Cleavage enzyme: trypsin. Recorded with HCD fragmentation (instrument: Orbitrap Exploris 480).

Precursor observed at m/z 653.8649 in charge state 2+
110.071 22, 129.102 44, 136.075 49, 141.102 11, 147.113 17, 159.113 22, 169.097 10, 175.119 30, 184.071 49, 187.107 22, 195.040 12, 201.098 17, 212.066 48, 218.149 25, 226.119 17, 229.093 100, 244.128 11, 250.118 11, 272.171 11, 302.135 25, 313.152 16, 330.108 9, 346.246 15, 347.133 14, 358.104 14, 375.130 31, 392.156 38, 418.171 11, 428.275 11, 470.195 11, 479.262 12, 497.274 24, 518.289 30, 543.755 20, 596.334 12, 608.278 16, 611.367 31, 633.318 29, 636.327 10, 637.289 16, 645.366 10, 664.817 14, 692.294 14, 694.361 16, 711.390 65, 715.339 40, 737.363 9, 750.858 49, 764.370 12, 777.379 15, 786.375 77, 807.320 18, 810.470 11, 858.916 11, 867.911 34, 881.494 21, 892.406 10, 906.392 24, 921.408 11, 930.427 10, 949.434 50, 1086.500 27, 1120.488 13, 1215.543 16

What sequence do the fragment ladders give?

At charge 2+, a precursor m/z of 653.8649 gives a neutral mass of 1305.715 Da.

y ladder from the C-terminus, baseline water + proton = 19.018:
y1 175.119: +156.101 = R
y2 272.171: +97.052 = P
y3 428.275: +156.104 = R
y 711.390: +283.115 = a gap that may be P + W (this step gives no order)
y 810.470: +99.080 = V
y 881.494: +71.024 = A
The gap from the last y ion to the whole peptide (MH+) is 425.23, which corresponds to unidentified residues

Take a proton (1.007) as the start and read the b series from the N-terminus:
b2 169.097: +168.090 = a gap that may be A + P (this step gives no order)
b3 226.119: +57.022 = G
b4 313.152: +87.033 = S
b6 497.274: +184.122 = a gap that may be A + L/I (this step gives no order)
b7 596.334: +99.060 = V

b 313.152 plus y 881.494 differs from the neutral mass plus two protons by 113.08 = L/I

What the steps support is {168.090}GSLAV{283.115}RPR; they leave the rest open. L = Leu or Ile.

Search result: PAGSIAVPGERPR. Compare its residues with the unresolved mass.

Gap 168.090 -> PA (168.090)
Gap 283.115 -> PGE (283.117)
The peptide's calculated mass is 1305.715 Da.

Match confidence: high
Explained peaks:
175.12,y1 +R
272.17,y2 +P
428.28,y3 +R
711.39,y6 +PGE
810.47,y7 +V
881.49,y8 +A
169.10,b2 +PA
226.12,b3 +G
313.15,b4 +S
497.27,b6 +IA
596.33,b7 +V
518.29,b11++
694.36,y6-NH3
479.26,b6-H2O
141.10,a2